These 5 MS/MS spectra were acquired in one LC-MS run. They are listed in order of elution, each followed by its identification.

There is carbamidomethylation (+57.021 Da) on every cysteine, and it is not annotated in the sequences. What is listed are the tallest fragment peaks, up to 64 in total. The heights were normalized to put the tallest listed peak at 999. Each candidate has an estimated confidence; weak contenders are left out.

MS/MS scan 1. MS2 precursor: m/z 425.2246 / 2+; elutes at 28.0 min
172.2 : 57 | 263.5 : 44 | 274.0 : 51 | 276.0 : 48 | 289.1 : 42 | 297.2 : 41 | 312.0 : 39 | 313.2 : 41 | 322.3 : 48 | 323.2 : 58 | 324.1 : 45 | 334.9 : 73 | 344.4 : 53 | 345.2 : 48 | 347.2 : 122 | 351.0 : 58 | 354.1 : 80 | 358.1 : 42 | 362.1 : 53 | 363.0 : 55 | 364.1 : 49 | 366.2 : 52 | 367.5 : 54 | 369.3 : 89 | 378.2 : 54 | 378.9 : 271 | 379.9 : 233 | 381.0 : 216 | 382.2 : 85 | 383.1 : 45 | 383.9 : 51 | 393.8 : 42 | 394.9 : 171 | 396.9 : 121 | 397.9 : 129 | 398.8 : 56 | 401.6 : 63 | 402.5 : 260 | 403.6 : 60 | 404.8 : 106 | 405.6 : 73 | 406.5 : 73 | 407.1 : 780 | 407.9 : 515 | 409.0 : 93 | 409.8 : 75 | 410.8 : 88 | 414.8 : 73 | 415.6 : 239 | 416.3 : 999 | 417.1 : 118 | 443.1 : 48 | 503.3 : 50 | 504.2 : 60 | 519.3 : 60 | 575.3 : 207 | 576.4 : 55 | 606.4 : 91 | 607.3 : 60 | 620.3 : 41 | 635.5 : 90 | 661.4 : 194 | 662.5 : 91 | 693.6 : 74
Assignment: STSATGAVR - confident, 99%
PTMs: none | Calculated monoisotopic mass: 848.4352 Da
Fragment matches:
172.2 : 57 "unassigned" | 263.5 : 44 "unassigned" | 274.0 : 51 "unassigned" | 276.0 : 48 "unassigned" | 289.1 : 42 "unassigned" | 297.2 : 41 "unassigned" | 312.0 : 39 "unassigned" | 313.2 : 41 "unassigned" | 322.3 : 48 "unassigned" | 323.2 : 58 "unassigned" | 324.1 : 45 "unassigned" | 334.9 : 73 "unassigned" | 344.4 : 53 "unassigned" | 345.2 : 48 "unassigned" | 347.2 : 122 "b4" | 351.0 : 58 "unassigned" | 354.1 : 80 "unassigned" | 358.1 : 42 "unassigned" | 362.1 : 53 "unassigned" | 363.0 : 55 "unassigned" | 364.1 : 49 "unassigned" | 366.2 : 52 "unassigned" | 367.5 : 54 "unassigned" | 369.3 : 89 "unassigned" | 378.2 : 54 "unassigned" | 378.9 : 271 "unassigned" | 379.9 : 233 "unassigned" | 381.0 : 216 "unassigned" | 382.2 : 85 "unassigned" | 383.1 : 45 "unassigned" | 383.9 : 51 "unassigned" | 393.8 : 42 "unassigned" | 394.9 : 171 "unassigned" | 396.9 : 121 "unassigned" | 397.9 : 129 "unassigned" | 398.8 : 56 "unassigned" | 401.6 : 63 "unassigned" | 402.5 : 260 "y4" | 403.6 : 60 "y4 isotope" | 404.8 : 106 "unassigned" | 405.6 : 73 "unassigned" | 406.5 : 73 "unassigned" | 407.1 : 780 "unassigned" | 407.9 : 515 "unassigned" | 409.0 : 93 "unassigned" | 409.8 : 75 "unassigned" | 410.8 : 88 "unassigned" | 414.8 : 73 "unassigned" | 415.6 : 239 "unassigned" | 416.3 : 999 "parent-H2O²⁺" | 417.1 : 118 "unassigned" | 443.1 : 48 "unassigned" | 503.3 : 50 "y5" | 504.2 : 60 "unassigned" | 519.3 : 60 "unassigned" | 575.3 : 207 "unassigned" | 576.4 : 55 "unassigned" | 606.4 : 91 "unassigned" | 607.3 : 60 "unassigned" | 620.3 : 41 "unassigned" | 635.5 : 90 "unassigned" | 661.4 : 194 "y7" | 662.5 : 91 "y7 isotope" | 693.6 : 74 "unassigned"

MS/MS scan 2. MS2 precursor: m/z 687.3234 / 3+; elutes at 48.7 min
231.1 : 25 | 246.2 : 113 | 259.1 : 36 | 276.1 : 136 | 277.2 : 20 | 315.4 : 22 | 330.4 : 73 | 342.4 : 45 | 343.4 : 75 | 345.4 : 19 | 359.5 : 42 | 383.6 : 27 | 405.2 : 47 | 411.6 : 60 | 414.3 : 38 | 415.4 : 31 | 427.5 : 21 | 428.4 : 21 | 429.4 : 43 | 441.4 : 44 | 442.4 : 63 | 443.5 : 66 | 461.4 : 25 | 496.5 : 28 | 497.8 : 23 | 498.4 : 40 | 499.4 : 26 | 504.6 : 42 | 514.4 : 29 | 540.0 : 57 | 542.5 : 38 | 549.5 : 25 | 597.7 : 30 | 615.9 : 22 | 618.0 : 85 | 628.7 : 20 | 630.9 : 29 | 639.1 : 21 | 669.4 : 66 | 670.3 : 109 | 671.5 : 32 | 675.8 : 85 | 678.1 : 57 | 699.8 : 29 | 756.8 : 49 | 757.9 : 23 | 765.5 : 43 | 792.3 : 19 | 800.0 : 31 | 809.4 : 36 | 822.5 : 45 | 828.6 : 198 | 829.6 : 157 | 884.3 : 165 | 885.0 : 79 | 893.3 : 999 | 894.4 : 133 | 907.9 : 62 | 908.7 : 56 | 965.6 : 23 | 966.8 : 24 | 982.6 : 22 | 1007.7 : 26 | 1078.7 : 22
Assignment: FQEGSNYGVAGQGPAVHDAR - confident, 99%
PTMs: none | Calculated monoisotopic mass: 2058.9508 Da
Fragment matches:
231.1 : 25 "unassigned" | 246.2 : 113 "y2" | 259.1 : 36 "b2-NH3" | 276.1 : 136 "b2" | 277.2 : 20 "unassigned" | 315.4 : 22 "unassigned" | 330.4 : 73 "unassigned" | 342.4 : 45 "unassigned" | 343.4 : 75 "unassigned" | 345.4 : 19 "unassigned" | 359.5 : 42 "unassigned" | 383.6 : 27 "unassigned" | 405.2 : 47 "b3" | 411.6 : 60 "unassigned" | 414.3 : 38 "unassigned" | 415.4 : 31 "unassigned" | 427.5 : 21 "unassigned" | 428.4 : 21 "unassigned" | 429.4 : 43 "unassigned" | 441.4 : 44 "unassigned" | 442.4 : 63 "unassigned" | 443.5 : 66 "unassigned" | 461.4 : 25 "unassigned" | 496.5 : 28 "unassigned" | 497.8 : 23 "unassigned" | 498.4 : 40 "y4" | 499.4 : 26 "unassigned" | 504.6 : 42 "unassigned" | 514.4 : 29 "unassigned" | 540.0 : 57 "y11²⁺" | 542.5 : 38 "unassigned" | 549.5 : 25 "unassigned" | 597.7 : 30 "unassigned" | 615.9 : 22 "unassigned" | 618.0 : 85 "y13²⁺" | 628.7 : 20 "unassigned" | 630.9 : 29 "unassigned" | 639.1 : 21 "unassigned" | 669.4 : 66 "unassigned" | 670.3 : 109 "unassigned" | 671.5 : 32 "unassigned" | 675.8 : 85 "unassigned" | 678.1 : 57 "unassigned" | 699.8 : 29 "unassigned" | 756.8 : 49 "unassigned" | 757.9 : 23 "unassigned" | 765.5 : 43 "y7" | 792.3 : 19 "unassigned" | 800.0 : 31 "y16²⁺" | 809.4 : 36 "b7-NH3" | 822.5 : 45 "y8" | 828.6 : 198 "y17²⁺" | 829.6 : 157 "unassigned" | 884.3 : 165 "y18-H2O²⁺ or y18-NH3²⁺" | 885.0 : 79 "unassigned" | 893.3 : 999 "y18²⁺" | 894.4 : 133 "unassigned" | 907.9 : 62 "unassigned" | 908.7 : 56 "unassigned" | 965.6 : 23 "unassigned" | 966.8 : 24 "unassigned" | 982.6 : 22 "unassigned" | 1007.7 : 26 "unassigned" | 1078.7 : 22 "y11"

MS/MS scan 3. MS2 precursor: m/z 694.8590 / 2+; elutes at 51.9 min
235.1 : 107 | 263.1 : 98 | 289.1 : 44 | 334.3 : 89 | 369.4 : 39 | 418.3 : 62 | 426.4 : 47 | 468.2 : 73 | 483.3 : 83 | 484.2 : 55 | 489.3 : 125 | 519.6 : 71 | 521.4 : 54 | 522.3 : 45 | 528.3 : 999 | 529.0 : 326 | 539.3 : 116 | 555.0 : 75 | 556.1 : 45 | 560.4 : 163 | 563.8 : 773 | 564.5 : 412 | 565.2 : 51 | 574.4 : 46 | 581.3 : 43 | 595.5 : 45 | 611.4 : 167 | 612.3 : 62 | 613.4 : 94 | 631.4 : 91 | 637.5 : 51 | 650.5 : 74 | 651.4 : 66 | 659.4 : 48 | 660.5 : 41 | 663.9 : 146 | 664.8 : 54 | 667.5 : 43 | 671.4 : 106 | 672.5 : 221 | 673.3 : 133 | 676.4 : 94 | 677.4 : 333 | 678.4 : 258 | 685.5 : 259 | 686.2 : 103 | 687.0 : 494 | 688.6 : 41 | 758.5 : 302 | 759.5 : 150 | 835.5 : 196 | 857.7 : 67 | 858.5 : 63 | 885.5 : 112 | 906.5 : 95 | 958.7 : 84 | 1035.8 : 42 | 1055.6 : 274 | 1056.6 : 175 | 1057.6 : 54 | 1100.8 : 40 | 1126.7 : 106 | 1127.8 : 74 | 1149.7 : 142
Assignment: YVAPTVFQGHNR - confident, 99%
PTMs: none | Calculated monoisotopic mass: 1387.6997 Da
Fragment matches:
235.1 : 107 "a2" | 263.1 : 98 "b2" | 289.1 : 44 "y2" | 334.3 : 89 "b3" | 369.4 : 39 "unassigned" | 418.3 : 62 "unassigned" | 426.4 : 47 "y3" | 468.2 : 73 "unassigned" | 483.3 : 83 "y4" | 484.2 : 55 "unassigned" | 489.3 : 125 "unassigned" | 519.6 : 71 "unassigned" | 521.4 : 54 "unassigned" | 522.3 : 45 "unassigned" | 528.3 : 999 "y9²⁺" | 529.0 : 326 "unassigned" | 539.3 : 116 "unassigned" | 555.0 : 75 "unassigned" | 556.1 : 45 "unassigned" | 560.4 : 163 "unassigned" | 563.8 : 773 "y10²⁺" | 564.5 : 412 "unassigned" | 565.2 : 51 "unassigned" | 574.4 : 46 "unassigned" | 581.3 : 43 "unassigned" | 595.5 : 45 "unassigned" | 611.4 : 167 "y5" | 612.3 : 62 "y5 isotope" | 613.4 : 94 "b6-H2O or y11²⁺" | 631.4 : 91 "b6" | 637.5 : 51 "unassigned" | 650.5 : 74 "unassigned" | 651.4 : 66 "unassigned" | 659.4 : 48 "unassigned" | 660.5 : 41 "unassigned" | 663.9 : 146 "unassigned" | 664.8 : 54 "unassigned" | 667.5 : 43 "unassigned" | 671.4 : 106 "unassigned" | 672.5 : 221 "unassigned" | 673.3 : 133 "unassigned" | 676.4 : 94 "unassigned" | 677.4 : 333 "unassigned" | 678.4 : 258 "unassigned" | 685.5 : 259 "unassigned" | 686.2 : 103 "parent-H2O²⁺" | 687.0 : 494 "unassigned" | 688.6 : 41 "unassigned" | 758.5 : 302 "y6" | 759.5 : 150 "y6 isotope" | 835.5 : 196 "unassigned" | 857.7 : 67 "y7" | 858.5 : 63 "unassigned" | 885.5 : 112 "unassigned" | 906.5 : 95 "b8" | 958.7 : 84 "y8" | 1035.8 : 42 "unassigned" | 1055.6 : 274 "y9" | 1056.6 : 175 "y9 isotope" | 1057.6 : 54 "unassigned" | 1100.8 : 40 "b10" | 1126.7 : 106 "y10" | 1127.8 : 74 "y10 isotope" | 1149.7 : 142 "unassigned"

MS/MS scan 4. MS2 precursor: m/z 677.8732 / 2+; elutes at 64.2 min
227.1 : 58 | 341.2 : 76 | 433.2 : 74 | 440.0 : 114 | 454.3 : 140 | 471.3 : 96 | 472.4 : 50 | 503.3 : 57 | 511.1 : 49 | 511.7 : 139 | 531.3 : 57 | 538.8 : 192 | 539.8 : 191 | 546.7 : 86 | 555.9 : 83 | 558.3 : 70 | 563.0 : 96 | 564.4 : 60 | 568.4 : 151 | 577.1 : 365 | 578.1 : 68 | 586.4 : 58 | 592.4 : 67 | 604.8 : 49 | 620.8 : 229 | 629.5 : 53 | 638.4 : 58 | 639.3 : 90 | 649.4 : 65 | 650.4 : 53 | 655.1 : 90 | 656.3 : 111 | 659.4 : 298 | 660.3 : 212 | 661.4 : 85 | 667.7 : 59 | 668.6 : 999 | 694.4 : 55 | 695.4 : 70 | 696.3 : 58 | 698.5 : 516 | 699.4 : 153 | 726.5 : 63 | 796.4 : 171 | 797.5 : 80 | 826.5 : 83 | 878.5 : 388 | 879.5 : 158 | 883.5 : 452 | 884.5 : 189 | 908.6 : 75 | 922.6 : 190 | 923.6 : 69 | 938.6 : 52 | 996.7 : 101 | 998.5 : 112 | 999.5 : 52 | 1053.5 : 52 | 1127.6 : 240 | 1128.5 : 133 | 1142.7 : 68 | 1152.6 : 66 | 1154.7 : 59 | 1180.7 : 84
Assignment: QASALGQPELALR with an M+1 precursor - fairly confident, 90%
PTMs: none | Calculated monoisotopic mass: 1352.7412 Da
Fragment matches:
227.1 : 58 "unassigned" | 341.2 : 76 "unassigned" | 433.2 : 74 "unassigned" | 440.0 : 114 "unassigned" | 454.3 : 140 "b5-NH3" | 471.3 : 96 "b5" | 472.4 : 50 "y4" | 503.3 : 57 "unassigned" | 511.1 : 49 "unassigned" | 511.7 : 139 "unassigned" | 531.3 : 57 "unassigned" | 538.8 : 192 "unassigned" | 539.8 : 191 "unassigned" | 546.7 : 86 "unassigned" | 555.9 : 83 "unassigned" | 558.3 : 70 "unassigned" | 563.0 : 96 "unassigned" | 564.4 : 60 "unassigned" | 568.4 : 151 "unassigned" | 577.1 : 365 "unassigned" | 578.1 : 68 "unassigned" | 586.4 : 58 "unassigned" | 592.4 : 67 "unassigned" | 604.8 : 49 "unassigned" | 620.8 : 229 "unassigned" | 629.5 : 53 "unassigned" | 638.4 : 58 "b7-H2O" | 639.3 : 90 "b7-NH3" | 649.4 : 65 "unassigned" | 650.4 : 53 "unassigned" | 655.1 : 90 "unassigned" | 656.3 : 111 "b7" | 659.4 : 298 "unassigned" | 660.3 : 212 "unassigned" | 661.4 : 85 "unassigned" | 667.7 : 59 "unassigned" | 668.6 : 999 "parent-H2O²⁺" | 694.4 : 55 "unassigned" | 695.4 : 70 "unassigned" | 696.3 : 58 "unassigned" | 698.5 : 516 "y6" | 699.4 : 153 "y6 isotope" | 726.5 : 63 "unassigned" | 796.4 : 171 "unassigned" | 797.5 : 80 "unassigned" | 826.5 : 83 "y7" | 878.5 : 388 "unassigned" | 879.5 : 158 "unassigned" | 883.5 : 452 "y8" | 884.5 : 189 "y8 isotope" | 908.6 : 75 "unassigned" | 922.6 : 190 "unassigned" | 923.6 : 69 "unassigned" | 938.6 : 52 "unassigned" | 996.7 : 101 "y9" | 998.5 : 112 "unassigned" | 999.5 : 52 "unassigned" | 1053.5 : 52 "unassigned" | 1127.6 : 240 "unassigned" | 1128.5 : 133 "unassigned" | 1142.7 : 68 "unassigned" | 1152.6 : 66 "unassigned" | 1154.7 : 59 "y11" | 1180.7 : 84 "unassigned"

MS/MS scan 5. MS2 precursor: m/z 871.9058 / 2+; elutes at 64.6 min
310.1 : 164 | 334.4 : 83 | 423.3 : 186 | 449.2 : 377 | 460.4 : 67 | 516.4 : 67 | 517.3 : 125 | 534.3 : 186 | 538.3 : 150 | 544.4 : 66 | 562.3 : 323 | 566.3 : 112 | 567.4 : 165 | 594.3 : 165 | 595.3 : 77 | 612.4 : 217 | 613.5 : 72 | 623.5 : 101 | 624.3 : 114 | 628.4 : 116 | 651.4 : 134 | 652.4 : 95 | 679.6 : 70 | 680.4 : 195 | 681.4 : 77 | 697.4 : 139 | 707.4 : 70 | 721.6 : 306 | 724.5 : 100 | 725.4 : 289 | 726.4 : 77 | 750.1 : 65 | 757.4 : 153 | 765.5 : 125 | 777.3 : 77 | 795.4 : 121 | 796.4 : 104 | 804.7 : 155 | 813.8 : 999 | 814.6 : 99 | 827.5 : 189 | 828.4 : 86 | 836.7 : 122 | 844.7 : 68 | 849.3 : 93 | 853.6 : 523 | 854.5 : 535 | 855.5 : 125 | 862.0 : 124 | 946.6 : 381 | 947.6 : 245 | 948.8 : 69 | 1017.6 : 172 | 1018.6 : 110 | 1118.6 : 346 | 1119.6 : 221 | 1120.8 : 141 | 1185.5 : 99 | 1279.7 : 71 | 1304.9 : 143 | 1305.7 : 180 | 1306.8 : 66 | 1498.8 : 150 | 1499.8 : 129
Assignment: DPSHWTAPETFAPER with an M+2 precursor - confident, 99%
PTMs: none | Calculated monoisotopic mass: 1739.7903 Da
Fragment matches:
310.1 : 164 "unassigned" | 334.4 : 83 "unassigned" | 423.3 : 186 "unassigned" | 449.2 : 377 "unassigned" | 460.4 : 67 "unassigned" | 516.4 : 67 "unassigned" | 517.3 : 125 "unassigned" | 534.3 : 186 "unassigned" | 538.3 : 150 "unassigned" | 544.4 : 66 "unassigned" | 562.3 : 323 "unassigned" | 566.3 : 112 "unassigned" | 567.4 : 165 "unassigned" | 594.3 : 165 "unassigned" | 595.3 : 77 "unassigned" | 612.4 : 217 "unassigned" | 613.5 : 72 "unassigned" | 623.5 : 101 "b5" | 624.3 : 114 "unassigned" | 628.4 : 116 "unassigned" | 651.4 : 134 "unassigned" | 652.4 : 95 "unassigned" | 679.6 : 70 "unassigned" | 680.4 : 195 "unassigned" | 681.4 : 77 "unassigned" | 697.4 : 139 "unassigned" | 707.4 : 70 "b6-NH3" | 721.6 : 306 "y12²⁺" | 724.5 : 100 "b6" | 725.4 : 289 "unassigned" | 726.4 : 77 "unassigned" | 750.1 : 65 "unassigned" | 757.4 : 153 "unassigned" | 765.5 : 125 "unassigned" | 777.3 : 77 "b7-H2O" | 795.4 : 121 "b7" | 796.4 : 104 "unassigned" | 804.7 : 155 "unassigned" | 813.8 : 999 "y14²⁺" | 814.6 : 99 "unassigned" | 827.5 : 189 "unassigned" | 828.4 : 86 "unassigned" | 836.7 : 122 "unassigned" | 844.7 : 68 "unassigned" | 849.3 : 93 "y7" | 853.6 : 523 "unassigned" | 854.5 : 535 "unassigned" | 855.5 : 125 "unassigned" | 862.0 : 124 "parent-H2O²⁺" | 946.6 : 381 "y8" | 947.6 : 245 "y8 isotope" | 948.8 : 69 "unassigned" | 1017.6 : 172 "y9" | 1018.6 : 110 "y9 isotope" | 1118.6 : 346 "y10" | 1119.6 : 221 "y10 isotope" | 1120.8 : 141 "unassigned" | 1185.5 : 99 "unassigned" | 1279.7 : 71 "unassigned" | 1304.9 : 143 "y11" | 1305.7 : 180 "unassigned" | 1306.8 : 66 "unassigned" | 1498.8 : 150 "unassigned" | 1499.8 : 129 "unassigned"

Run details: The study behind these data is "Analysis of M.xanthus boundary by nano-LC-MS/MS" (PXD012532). The sample is from Myxococcus xanthus DK 1622. Recorded for this sample: strain: DK1622; material: colony cells from interaction zone; medium: CTT agar (1.5%); pairing: wild type with wild type (non-boundary); genotype: wild type. Enzyme: trypsin. The instrument was LTQ Orbitrap Velos, and the fragmentation method was CID. Fragment tolerance: 0.5 m/z.